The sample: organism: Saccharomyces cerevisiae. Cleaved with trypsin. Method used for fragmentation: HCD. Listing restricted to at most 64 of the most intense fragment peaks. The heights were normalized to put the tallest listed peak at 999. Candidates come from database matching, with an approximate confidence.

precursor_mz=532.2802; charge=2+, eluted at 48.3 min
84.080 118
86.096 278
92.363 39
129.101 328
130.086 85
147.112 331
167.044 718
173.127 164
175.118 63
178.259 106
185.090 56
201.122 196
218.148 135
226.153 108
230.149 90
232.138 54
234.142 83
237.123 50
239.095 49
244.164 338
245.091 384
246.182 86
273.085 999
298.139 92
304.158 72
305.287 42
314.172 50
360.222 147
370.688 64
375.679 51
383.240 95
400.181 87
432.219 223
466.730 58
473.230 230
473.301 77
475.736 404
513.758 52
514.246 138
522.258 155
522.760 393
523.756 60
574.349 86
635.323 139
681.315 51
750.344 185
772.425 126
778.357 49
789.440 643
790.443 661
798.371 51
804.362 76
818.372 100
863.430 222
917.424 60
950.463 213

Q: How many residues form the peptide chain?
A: 9 amino acid residues.

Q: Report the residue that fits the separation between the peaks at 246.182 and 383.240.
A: Measured gap 137.058 versus residue mass 137.059: a match to histidine (H).

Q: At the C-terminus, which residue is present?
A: Lysine, i.e. K.

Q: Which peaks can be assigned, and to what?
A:
147.112  y1
246.182  y2
383.240  y3
635.323  y5
750.344  y6
375.679  y6^2
863.430  y7
432.219  y7^2
950.463  y8
475.736  y8^2
201.122  b2
681.315  b6
818.372  b7
129.101  y1-18
130.086  y1-17
466.730  y8-18^2
173.127  a2
84.080  Imm-K-17
86.096  Imm-L/I

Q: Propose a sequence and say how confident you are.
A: ISLDHDHVK
Probability: 99%

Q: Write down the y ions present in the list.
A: y1, y2, y3, y5, y6, y7 and y8.